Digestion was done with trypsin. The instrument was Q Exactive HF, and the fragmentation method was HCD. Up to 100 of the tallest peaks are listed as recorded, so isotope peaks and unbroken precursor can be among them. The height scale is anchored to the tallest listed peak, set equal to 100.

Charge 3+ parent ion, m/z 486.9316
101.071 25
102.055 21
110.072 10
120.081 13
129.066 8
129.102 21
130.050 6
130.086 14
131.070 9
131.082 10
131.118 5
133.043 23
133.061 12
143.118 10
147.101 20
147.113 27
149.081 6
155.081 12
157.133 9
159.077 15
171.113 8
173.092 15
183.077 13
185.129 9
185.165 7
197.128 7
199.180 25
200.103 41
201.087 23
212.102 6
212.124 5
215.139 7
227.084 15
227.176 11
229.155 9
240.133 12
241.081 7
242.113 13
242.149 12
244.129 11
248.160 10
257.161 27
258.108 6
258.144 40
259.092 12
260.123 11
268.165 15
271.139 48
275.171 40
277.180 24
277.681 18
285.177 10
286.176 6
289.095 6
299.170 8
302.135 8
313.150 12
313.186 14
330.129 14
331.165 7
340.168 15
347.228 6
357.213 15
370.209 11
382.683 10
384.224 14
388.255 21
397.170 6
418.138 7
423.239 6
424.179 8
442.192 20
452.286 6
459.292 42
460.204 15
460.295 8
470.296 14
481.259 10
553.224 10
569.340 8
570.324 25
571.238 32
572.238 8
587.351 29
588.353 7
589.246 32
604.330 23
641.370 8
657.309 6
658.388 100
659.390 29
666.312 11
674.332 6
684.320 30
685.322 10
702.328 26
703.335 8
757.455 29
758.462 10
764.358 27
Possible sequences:
1. TGTAEELVAQAIQK [very strong, 99%]
Molecular formula: C62H107N17O23 | Error: +0.3 ppm | Explained intensity: 67% | Bond coverage: 11 of 13 | Order not fixed by the main ion series: T1-G2, A4-E5
Peaks accounted for:
imm(Q) 101.071
imm(E) 102.055
y1-H2O 129.102
y1-NH3 130.086
a2 131.082
VA-CO internal 143.118
y1 147.113
TA-H2O internal 155.081
AI-CO internal 157.133
b2 159.077
VA internal 171.113
TA internal 173.092
AE-H2O internal 183.077
AI internal 185.129
AQ internal 200.103
AE internal 201.087
EE-H2O internal 241.081
b3-H2O 242.113
IQ internal 242.149
y2-H2O 257.161
y2-NH3 258.144
EE internal 259.092
b3 260.123
AQA internal 271.139
y2 275.171
VAQ internal 299.170
TAE internal 302.135
b4-H2O 313.150
QAI internal 313.186
AEE internal 330.129
VAQA internal 370.209
AQAI internal 384.224
y3 388.255
b5-H2O 442.192
y4 459.292
b5 460.204
y4 isotope 460.295
precursor-NH3^3 481.259
y5-NH3 570.324
b6-H2O 571.238
b6-H2O isotope 572.238
y5 587.351
y5 isotope 588.353
b6 589.246
y6 658.388
y6 isotope 659.390
a7 674.332
b7-H2O 684.320
b7-H2O isotope 685.322
b7 702.328
b7 isotope 703.335
y7 757.455
y7 isotope 758.462